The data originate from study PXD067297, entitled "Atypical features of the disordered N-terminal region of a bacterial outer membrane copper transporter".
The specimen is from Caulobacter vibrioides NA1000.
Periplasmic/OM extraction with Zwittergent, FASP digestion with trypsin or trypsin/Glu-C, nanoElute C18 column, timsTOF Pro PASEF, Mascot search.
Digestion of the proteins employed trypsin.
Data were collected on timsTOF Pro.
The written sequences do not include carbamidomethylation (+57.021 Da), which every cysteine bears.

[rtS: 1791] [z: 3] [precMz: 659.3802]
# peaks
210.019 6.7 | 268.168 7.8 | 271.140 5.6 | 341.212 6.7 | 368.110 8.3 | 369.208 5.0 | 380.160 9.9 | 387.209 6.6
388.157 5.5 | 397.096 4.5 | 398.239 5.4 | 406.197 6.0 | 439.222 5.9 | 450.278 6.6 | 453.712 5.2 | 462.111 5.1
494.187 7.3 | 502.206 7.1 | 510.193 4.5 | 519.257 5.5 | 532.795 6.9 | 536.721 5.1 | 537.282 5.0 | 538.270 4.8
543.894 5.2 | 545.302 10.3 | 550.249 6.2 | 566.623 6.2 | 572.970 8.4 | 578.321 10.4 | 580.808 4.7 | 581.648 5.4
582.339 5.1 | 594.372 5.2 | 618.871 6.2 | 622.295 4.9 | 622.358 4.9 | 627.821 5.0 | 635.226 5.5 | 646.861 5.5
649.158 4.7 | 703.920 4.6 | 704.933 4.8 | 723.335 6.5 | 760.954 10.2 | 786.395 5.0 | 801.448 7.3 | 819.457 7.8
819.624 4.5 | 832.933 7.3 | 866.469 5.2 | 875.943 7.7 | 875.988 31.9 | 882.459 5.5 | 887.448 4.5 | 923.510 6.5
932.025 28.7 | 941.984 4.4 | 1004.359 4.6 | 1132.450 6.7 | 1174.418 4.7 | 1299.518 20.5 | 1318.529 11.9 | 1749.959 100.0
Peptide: LLNDNGLRPAVEPLKAGAK [99%]
Precursor mass error: -1.4 ppm | Explained intensity: 36% | Backbone bonds with an ion: 9 of 18 | Protein: Outer membrane protein assembly factor BamD (bamD, Q9A6U9) | Protein positions: 253-271 | Taxon: Caulobacter vibrioides | Precursor neutral mass: 1975.119 Da | Order taken from the database: G6-L7, R8-A10, P13-K19
Labelled peaks: y12^2 = 618.871 | y14^2 = 703.920 | y15^2 = 760.954 | y17 = 1749.959 | y18^2 = 932.025 | b3 = 341.212 | b10^2 = 532.795 | b11^2 = 582.339 | b12^2 = 646.861 | y8-18^2 = 398.239 | y17-18^2 = 866.469 | y18-17^2 = 923.510 | b4-17 = 439.222